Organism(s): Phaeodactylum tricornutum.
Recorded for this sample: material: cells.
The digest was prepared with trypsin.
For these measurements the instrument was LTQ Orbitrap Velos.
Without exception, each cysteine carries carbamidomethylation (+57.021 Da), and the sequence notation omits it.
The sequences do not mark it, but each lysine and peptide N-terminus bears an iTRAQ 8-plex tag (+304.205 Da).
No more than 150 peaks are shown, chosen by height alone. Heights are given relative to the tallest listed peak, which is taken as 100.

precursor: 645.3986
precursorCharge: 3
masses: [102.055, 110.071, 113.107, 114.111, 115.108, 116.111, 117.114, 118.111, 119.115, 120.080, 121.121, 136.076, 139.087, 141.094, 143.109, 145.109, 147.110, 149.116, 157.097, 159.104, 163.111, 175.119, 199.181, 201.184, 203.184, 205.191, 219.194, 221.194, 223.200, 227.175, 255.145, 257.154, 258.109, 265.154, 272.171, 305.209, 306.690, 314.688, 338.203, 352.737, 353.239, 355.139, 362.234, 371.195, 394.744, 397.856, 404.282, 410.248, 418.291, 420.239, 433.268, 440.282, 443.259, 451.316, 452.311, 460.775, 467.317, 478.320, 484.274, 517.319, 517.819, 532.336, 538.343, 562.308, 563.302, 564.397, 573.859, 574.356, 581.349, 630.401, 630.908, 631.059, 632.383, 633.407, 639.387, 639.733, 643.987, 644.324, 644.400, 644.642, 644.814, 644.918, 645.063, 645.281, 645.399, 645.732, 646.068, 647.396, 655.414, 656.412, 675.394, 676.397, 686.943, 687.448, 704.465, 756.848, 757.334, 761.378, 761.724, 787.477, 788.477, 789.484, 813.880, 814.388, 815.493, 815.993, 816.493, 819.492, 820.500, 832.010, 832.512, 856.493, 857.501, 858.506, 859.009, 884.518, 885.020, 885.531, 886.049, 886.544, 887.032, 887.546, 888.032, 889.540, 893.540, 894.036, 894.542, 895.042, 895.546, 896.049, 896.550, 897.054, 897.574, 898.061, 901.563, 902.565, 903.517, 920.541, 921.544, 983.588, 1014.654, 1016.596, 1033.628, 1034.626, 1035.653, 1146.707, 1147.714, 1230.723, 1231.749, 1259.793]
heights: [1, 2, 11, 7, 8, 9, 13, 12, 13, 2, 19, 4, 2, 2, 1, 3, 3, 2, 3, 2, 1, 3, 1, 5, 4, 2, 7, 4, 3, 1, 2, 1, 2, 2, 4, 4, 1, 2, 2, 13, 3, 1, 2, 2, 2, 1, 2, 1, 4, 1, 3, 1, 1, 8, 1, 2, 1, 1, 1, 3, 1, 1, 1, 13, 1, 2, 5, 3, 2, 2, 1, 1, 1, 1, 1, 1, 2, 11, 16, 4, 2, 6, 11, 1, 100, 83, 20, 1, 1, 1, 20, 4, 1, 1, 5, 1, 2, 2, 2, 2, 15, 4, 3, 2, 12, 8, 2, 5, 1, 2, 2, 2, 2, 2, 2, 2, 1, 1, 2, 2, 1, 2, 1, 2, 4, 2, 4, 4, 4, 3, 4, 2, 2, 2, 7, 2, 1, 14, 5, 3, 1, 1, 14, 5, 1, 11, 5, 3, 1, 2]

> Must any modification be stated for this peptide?
Negative.

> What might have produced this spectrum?
GAELIIITDKPR (99%)

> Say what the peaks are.
645.399 precursor^3 | 645.732 precursor^3 M+1 | 646.068 precursor^3 M+2 | 675.394 b4 | 121.121 reporter ion | 788.477 b5 | 920.541 y5 | 1033.628 y6 | 117.114 reporter ion | 352.737 y3^2 | 562.308 b3 | 119.115 reporter ion | 118.111 reporter ion | 1146.707 y7 | 113.107 reporter ion | 116.111 reporter ion | 115.108 reporter ion | 901.563 b6 | 114.111 reporter ion | 1147.714 y7 M+1 | 1034.626 y6 M+1 | 921.544 y5 M+1 | 704.465 y3 | 573.859 y7^2 | 819.492 y4 | 305.209 whole tag | 676.397 b4 M+1 | 272.171 y2 | 789.484 b5 M+1 | 517.319 y6^2 | 1230.723 b9 | 175.119 y1 | 353.239 y3^2 M+1 | 574.356 y7^2 M+1 | 433.268 b2 | 1259.793 y8 | 630.401 y8^2 | 460.775 y5^2 | 255.145 y2-NH3 | 902.565 b6 M+1 | 362.234 b1 | 832.010 b10^2 | 832.512 b10^2 M+1 | 639.387 precursor-H2O^3 | 820.500 y4 M+1 | 517.819 y6^2 M+1 | 903.517 y5-NH3 | 639.733 precursor-NH3^3 | 1016.596 y6-NH3 | 410.248 y4^2 | 686.943 y9^2 | 647.396 a4 | 227.175 internal-LI | 199.181 internal-LI-CO | 1014.654 b7 | 687.448 y9^2 M+1 | 102.055 imm(E) | 630.908 y8^2 M+1

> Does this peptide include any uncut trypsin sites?
There are none.

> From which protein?
Glutamine--fructose-6-phosphate aminotransferase [isomerizing] (GFA1, B7G6T5), residues 540 to 551.

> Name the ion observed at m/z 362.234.
It is b1 at m/z 362.234: the first residue (G), charge 1+.

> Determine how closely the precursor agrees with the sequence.
The theoretical value, m/z 645.4013, yields a relative error of -4.2 ppm.